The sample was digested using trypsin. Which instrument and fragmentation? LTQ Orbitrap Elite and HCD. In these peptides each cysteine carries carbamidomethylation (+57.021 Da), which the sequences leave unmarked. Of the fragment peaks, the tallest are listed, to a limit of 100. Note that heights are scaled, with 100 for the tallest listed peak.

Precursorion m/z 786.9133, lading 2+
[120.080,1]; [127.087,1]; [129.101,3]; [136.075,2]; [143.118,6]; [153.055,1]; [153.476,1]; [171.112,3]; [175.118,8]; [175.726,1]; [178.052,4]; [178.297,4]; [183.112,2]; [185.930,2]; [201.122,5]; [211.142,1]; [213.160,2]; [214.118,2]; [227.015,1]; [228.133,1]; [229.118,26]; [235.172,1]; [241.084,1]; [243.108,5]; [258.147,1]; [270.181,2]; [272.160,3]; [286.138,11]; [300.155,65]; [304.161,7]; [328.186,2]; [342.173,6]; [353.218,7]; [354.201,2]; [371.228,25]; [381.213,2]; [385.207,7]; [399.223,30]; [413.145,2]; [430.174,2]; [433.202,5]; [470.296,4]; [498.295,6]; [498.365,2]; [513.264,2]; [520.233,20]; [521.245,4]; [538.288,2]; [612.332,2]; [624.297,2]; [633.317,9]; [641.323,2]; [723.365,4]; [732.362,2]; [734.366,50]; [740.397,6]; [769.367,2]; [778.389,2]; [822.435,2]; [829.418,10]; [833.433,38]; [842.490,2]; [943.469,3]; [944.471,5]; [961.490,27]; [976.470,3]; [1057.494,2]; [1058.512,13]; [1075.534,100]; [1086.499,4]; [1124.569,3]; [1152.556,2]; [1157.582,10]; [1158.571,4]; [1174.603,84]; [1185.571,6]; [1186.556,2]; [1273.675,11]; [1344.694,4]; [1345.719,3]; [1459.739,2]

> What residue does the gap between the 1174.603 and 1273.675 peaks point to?
For a gap of 99.072, the match is valine (V), with residue mass 99.068.

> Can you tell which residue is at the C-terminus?
It is arginine (R).

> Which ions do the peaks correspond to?
AV-CO internal = 143.118, AV internal = 171.112, y1 = 175.118, a2 = 201.122, VN internal = 214.118, QV internal = 228.133, b2 = 229.118, NQ internal = 243.108, AVV internal = 270.181, a3 = 272.160, DAV internal = 286.138, b3 = 300.155, y2 = 304.161, VNQ internal = 342.173, a4 = 371.228, b4-H2O = 381.213, DAVV internal = 385.207, b4 = 399.223, y3 = 433.202, a5 = 470.296, b5 = 498.295, y4 = 520.233, b6 = 612.332, y5 = 633.317, b7-NH3 = 723.365, y6 = 734.366, b7 = 740.397, b8-NH3 = 822.435, y7 = 833.433, y8-NH3 = 944.471, y8 = 961.490, y9-NH3 = 1058.512, y9 = 1075.534, y10-NH3 = 1157.582, y10 = 1174.603, y11 = 1273.675, y13 = 1459.739

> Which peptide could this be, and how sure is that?
LDAVVNQVTISEER
Probability: 99%

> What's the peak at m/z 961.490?
The ion observed at m/z 961.490 is y8. It represents the last 8 residues (QVTISEER), charge 1+.